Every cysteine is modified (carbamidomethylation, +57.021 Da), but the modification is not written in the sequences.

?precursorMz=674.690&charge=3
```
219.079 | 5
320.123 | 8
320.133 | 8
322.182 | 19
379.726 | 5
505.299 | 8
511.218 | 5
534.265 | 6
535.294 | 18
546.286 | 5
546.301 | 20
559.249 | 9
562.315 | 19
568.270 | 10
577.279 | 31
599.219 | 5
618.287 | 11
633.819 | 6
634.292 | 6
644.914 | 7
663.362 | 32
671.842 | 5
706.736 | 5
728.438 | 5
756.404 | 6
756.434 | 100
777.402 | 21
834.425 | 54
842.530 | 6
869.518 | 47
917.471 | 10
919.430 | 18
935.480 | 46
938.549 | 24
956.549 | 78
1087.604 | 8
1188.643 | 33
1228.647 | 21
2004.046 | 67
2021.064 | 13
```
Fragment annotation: 505.299 -> y5, 562.315 -> y6, 663.362 -> y7, 777.402 -> y8, 834.425 -> y9, 935.480 -> y10, 577.279 -> y12++, 633.819 -> y13++, 546.301 -> b4, 322.182 -> b5++, 756.434 -> b6, 869.518 -> b7, 956.549 -> b8, 1087.604 -> b9, 1188.643 -> b10, 917.471 -> y10-H2O, 568.270 -> y12-H2O++, 938.549 -> b8-H2O, 535.294 -> b9-H2O++, 1228.647 -> b11-NH3, 671.842 -> b12-NH3++, 728.438 -> a6, 219.079 -> internal SM, 320.123 -> internal SMT
Leading candidate: RFELPIISMTGNTGSSLAK
Match confidence: very strong
Modifications: none; Calculated mass: 2021.0616 Da; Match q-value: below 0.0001; From protein: KpsF/GutQ family protein (Amuc_0523, B2UNZ1); Organism: Akkermansia muciniphila; Observed mass: 2021.048 Da; Stretches of unproven order: R1-L4, S15-K19

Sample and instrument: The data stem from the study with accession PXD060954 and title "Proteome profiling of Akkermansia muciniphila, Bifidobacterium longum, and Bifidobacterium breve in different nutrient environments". The biological material was derived from Akkermansia muciniphila ATCC BAA-835. Conditions of this sample: strain: ATCC BAA-835; treatment: monoculture; medium: BHI base medium; material: cell pellet; time: 24 h. Digestion: trypsin. The instrument was timsTOF Pro.